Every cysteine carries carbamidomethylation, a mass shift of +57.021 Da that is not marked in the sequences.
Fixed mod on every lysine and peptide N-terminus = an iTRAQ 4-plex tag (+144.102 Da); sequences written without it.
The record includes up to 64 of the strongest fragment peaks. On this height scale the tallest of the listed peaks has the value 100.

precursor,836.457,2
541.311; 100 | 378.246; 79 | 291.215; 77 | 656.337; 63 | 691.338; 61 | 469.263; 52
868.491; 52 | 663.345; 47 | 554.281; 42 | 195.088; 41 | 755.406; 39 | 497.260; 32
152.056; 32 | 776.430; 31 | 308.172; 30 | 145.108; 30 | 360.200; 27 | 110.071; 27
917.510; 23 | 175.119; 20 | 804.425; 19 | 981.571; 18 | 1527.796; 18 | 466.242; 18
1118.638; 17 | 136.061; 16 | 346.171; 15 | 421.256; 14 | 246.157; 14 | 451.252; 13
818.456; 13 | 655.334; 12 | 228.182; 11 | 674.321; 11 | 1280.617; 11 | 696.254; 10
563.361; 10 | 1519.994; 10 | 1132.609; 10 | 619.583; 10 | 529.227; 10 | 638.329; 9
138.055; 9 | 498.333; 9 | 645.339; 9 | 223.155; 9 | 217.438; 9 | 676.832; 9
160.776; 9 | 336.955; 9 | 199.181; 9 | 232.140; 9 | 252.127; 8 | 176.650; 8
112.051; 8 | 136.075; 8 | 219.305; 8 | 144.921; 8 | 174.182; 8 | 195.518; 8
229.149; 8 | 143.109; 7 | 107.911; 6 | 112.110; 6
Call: TNHGHILVDYSK (prob. 99%)
Formula: C69[13C]6H118N20[15N]2O21; Backbone bonds with an ion: 11 of 11; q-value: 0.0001; Observed mass: 1670.899 Da
Peaks accounted for: immonium H at 110.071 | immonium Y at 136.075 | cleaved tag at 145.108 | int(HG) at 195.088 | b1 at 246.157 | y1 at 291.215 | int(GHI) at 308.172 | b2 at 360.200 | y2 at 378.246 | int(GHIL) at 421.256 | a3 at 469.263 | b3 at 497.260 | y3 at 541.311 | b4 at 554.281 | y4-18 at 638.329 | y4 at 656.337 | a5 at 663.345 | b5 at 691.338 | y5 at 755.406 | a6 at 776.430 | b6 at 804.425 | y6 at 868.491 | b7 at 917.510 | y7 at 981.571 | y8 at 1118.638

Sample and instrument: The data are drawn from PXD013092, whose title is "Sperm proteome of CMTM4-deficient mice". This sample is of Mus musculus origin. Cmtm4 knockout mice made by CRISPR-Cas9 show male infertility. Sperm proteins from pooled knockout and wild-type mice were compared by iTRAQ-labelled quantitative proteomics. Experimental condition: material: sperm; itraq mix: Cmtm4 knockout and wild type. The protein sample was treated with trypsin for digestion. Acquired on Q Exactive.